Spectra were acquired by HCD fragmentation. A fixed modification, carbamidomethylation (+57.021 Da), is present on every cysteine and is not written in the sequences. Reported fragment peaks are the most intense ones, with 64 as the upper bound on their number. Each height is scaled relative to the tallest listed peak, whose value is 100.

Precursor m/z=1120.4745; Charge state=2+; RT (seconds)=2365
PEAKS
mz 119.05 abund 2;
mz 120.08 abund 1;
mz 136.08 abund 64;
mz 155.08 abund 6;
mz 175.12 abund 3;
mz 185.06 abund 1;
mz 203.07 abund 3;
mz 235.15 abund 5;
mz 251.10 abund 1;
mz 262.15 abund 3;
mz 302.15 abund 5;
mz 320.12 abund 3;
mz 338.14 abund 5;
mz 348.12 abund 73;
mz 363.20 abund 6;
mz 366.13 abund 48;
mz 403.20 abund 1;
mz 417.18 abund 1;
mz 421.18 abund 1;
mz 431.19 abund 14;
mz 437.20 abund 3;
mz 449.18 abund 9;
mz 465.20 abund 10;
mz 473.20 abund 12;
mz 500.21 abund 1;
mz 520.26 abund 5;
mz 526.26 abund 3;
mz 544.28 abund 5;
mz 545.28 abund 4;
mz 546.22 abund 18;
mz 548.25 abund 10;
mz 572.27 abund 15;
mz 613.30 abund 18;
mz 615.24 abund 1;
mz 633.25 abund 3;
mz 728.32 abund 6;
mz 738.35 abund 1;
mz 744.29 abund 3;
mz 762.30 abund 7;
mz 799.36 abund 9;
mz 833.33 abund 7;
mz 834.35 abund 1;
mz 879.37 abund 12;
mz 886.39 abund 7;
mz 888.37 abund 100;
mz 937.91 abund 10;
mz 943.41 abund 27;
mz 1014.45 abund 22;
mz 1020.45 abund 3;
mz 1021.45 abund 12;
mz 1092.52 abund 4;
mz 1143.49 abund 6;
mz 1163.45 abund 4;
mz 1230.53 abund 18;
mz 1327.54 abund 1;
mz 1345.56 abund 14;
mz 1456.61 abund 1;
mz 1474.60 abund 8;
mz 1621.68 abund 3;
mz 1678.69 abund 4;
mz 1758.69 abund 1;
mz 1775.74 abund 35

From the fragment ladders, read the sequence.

From precursor m/z 1120.4745 and charge 2+, the neutral mass comes to 2238.934 Da.

y ladder, starting at 19.018 for water plus a proton, read from the C-terminus:
y1 175.12: +156.10 = R
y2 262.15: +87.03 = S
y3 363.20: +101.05 = T
y4 526.26: +163.06 = Y
y5 613.30: +87.04 = S
y6 728.32: +115.02 = D
y7 799.36: +71.04 = A
y8 886.39: +87.03 = S
y9 943.41: +57.02 = G
y10 1014.45: +71.04 = A
y11 1143.49: +129.04 = E
y12 1230.53: +87.04 = S
y13 1345.56: +115.03 = D
y14 1474.60: +129.04 = E
y16 1678.69: +204.09 = perhaps F + G (order unknown)
y17 1775.74: +97.05 = P
Subtract the last y ion from the whole peptide (MH+): 464.20 = a gap of unknown composition

With a proton (1.007) as the starting point, the b ladder from the N-terminus reads:
b2 203.07: +202.06 = perhaps A + M, or D + S (order unknown)
b3 366.13: +163.06 = Y
b4 465.20: +99.07 = V

Putting the steps together: (202.06 Da)YVP(204.09 Da)EDSEAGSADSYTSR. This is not a full sequence.

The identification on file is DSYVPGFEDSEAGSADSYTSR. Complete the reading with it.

202.06 Da is DS, whose residues add up to 202.059.
204.09 Da is GF, whose residues add up to 204.090.
The whole peptide comes to 2238.919 Da, against 2238.934 measured.

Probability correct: 99%
Fragment assignments:
imm. F	120.08
imm. Y	136.08
int(PG)	155.08
y1	175.12
b2-H2O	185.06
b2	203.07
int(SY)	251.10
y2	262.15
int(PGF)	302.15
a3	338.14
b3-H2O	348.12
y3	363.20
b3	366.13
int(PGFE)	431.19
a4	437.20
b4	465.20
y4	526.26
int(PGFED)	546.22
y5	613.30
int(PGFEDS)	633.25
y6	728.32
y7	799.36
y17-H2O²⁺	879.37
y8	886.39
y17²⁺	888.37
y18²⁺	937.91
y9	943.41
y10	1014.45
y11	1143.49
y12	1230.53
y13-H2O	1327.54
y13	1345.56
y14	1474.60
y16	1678.69
y17	1775.74